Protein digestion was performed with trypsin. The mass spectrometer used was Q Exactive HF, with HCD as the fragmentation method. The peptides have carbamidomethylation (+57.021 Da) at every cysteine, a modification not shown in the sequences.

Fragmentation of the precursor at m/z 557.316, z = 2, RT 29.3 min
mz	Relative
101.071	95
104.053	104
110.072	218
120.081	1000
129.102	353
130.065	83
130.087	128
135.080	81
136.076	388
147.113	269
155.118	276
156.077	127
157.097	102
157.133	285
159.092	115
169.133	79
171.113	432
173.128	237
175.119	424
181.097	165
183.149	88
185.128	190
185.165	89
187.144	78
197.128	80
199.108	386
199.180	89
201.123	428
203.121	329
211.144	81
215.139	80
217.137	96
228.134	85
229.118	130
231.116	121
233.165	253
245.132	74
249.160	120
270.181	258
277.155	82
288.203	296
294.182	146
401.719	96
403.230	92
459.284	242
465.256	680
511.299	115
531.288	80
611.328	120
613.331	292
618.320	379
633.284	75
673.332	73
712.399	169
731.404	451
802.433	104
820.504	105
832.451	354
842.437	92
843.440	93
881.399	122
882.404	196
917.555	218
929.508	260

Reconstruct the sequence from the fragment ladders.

With m/z 557.316 and charge 2+, the precursor has a neutral mass of 1112.617 Da.

y ions: C-terminus first, starting mass water plus a proton (19.018):
y1 175.119: +156.101 = R
y3 403.230: +228.111 = a gap consistent with D + L/I, or E + V, or M + P
y4 531.288: +128.058 = Q
y5 618.320: +87.032 = S
y6 731.404: +113.084 = L/I
y7 832.451: +101.047 = T
y8 929.508: +97.057 = P
What is left from the last y ion to MH+: 184.12 = a gap consistent with A + L/I

So far the sequence reads <gap 184.12>PTLSQ<gap 228.111>R, with masses in place of the unread parts. Any L could be I.

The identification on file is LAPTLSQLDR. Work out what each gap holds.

Gap 184.12 -> LA (184.121)
Gap 228.111 -> LD (228.111)
Calculated mass 1112.619 Da; observed 1112.617 Da.

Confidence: 99%
Fragment annotation:
- 101.071: imm Q
- 157.133: a2
- 175.119: y1
- 185.128: b2
- 403.230: y3
- 465.256: y8^2+
- 531.288: y4
- 618.320: y5
- 731.404: y6
- 832.451: y7
- 929.508: y8